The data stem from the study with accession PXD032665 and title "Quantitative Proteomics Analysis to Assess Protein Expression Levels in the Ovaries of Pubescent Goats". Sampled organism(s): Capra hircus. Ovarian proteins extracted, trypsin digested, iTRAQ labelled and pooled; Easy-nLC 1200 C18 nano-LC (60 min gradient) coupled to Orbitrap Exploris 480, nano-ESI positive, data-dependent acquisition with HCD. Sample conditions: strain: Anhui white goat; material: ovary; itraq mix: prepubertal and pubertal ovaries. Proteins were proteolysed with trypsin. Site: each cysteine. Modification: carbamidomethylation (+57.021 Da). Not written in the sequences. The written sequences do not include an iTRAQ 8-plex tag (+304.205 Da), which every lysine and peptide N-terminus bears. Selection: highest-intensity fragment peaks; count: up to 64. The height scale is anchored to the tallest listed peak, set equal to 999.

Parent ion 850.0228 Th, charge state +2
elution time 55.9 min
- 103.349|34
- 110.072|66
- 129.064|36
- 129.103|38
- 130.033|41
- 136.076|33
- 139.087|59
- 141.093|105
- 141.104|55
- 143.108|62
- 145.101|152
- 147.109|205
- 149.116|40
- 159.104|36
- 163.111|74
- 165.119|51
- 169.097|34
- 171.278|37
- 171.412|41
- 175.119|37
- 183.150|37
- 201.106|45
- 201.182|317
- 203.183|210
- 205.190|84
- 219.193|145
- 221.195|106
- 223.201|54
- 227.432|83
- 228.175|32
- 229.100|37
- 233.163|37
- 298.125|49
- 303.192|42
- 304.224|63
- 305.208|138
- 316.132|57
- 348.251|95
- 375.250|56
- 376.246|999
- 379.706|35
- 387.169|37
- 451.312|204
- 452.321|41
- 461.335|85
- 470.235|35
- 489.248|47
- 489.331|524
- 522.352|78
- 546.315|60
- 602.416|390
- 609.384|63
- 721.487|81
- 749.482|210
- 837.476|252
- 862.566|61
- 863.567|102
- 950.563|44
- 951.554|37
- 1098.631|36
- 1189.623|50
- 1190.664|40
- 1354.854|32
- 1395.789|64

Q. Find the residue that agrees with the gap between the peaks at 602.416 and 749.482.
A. Gap: 147.066 | Match: phenylalanine (F) | Residue mass: 147.068

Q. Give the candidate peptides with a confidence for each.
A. AILFLPMSAK
How sure: 99%

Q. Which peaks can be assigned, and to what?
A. 201.106: PM-CO internal | 229.100: PM internal | 305.208: whole tag | 316.132: PMS internal | 348.251: a1 | 376.246: b1 | 387.169: PMSA internal | 451.312: y1 | 461.335: a2 | 489.248: FLPM internal | 489.331: b2 | 522.352: y2 | 602.416: b3 | 609.384: y3 | 721.487: a4 | 749.482: b4 | 837.476: y5 | 862.566: b5 | 950.563: y6